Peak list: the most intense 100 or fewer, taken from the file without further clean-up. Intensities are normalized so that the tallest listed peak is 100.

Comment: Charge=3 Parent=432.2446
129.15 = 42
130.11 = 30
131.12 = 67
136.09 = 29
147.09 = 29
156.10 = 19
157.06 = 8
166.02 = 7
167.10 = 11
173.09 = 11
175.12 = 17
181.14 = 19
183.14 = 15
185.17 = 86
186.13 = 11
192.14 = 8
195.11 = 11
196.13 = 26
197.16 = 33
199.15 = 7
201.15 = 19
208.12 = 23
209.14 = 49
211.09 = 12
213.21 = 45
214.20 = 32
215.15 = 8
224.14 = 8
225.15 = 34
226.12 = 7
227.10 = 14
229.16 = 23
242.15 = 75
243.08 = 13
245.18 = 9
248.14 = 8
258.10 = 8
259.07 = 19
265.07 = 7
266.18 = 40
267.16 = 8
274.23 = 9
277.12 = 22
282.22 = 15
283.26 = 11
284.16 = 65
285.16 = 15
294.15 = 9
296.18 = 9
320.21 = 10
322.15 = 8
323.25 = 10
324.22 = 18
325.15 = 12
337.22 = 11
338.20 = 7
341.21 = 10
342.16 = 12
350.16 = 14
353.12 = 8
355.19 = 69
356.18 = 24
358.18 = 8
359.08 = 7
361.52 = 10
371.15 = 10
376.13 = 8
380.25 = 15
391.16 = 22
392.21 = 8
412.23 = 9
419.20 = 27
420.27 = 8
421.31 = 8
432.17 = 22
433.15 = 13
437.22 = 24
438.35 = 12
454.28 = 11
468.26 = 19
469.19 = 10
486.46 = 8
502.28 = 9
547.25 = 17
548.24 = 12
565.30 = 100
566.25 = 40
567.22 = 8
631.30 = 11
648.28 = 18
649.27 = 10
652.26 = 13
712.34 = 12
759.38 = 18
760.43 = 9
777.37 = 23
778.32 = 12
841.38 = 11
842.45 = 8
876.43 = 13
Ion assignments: 147.09 y(1) | 284.16 y(2) | 468.26 y(4) | 565.30 y(5) | 712.34 y(6) | 841.38 y(7) | 421.31 y(7)^2+ | 242.15 b(2) | 454.28 b(4) | 129.15 y(1)-H2O | 266.18 y(2)-H2O | 224.14 b(2)-H2O | 225.15 b(2)-NH3 | 437.22 b(4)-NH3 | 337.22 b(3)-H2O or y(3)-H2O | 355.19 y(3) or b(3) | 566.25 y(5) isotope
Call: LQLVEM[+15.9949]PLAHK (prob. 99%)
Elemental formula: C58H99N15O16S
Cleavages seen: 7 of 10
Protein: Serpin H1 (Serpinh1, P29457)
Position in protein: 252-262
Species: Rattus norvegicus
Measured neutral mass: 1293.712 Da

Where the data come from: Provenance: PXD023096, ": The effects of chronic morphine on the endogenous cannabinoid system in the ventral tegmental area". The origin of the sample is Rattus norvegicus. Sample details: strain: Sprague Dawley; material: ventral tegmental area tissue; extract: RIPA lysate, SDS-PAGE in-gel trypsin digest. Spectra were acquired on Orbitrap Fusion Lumos. The fragment scans are low resolution (about ±0.5 m/z).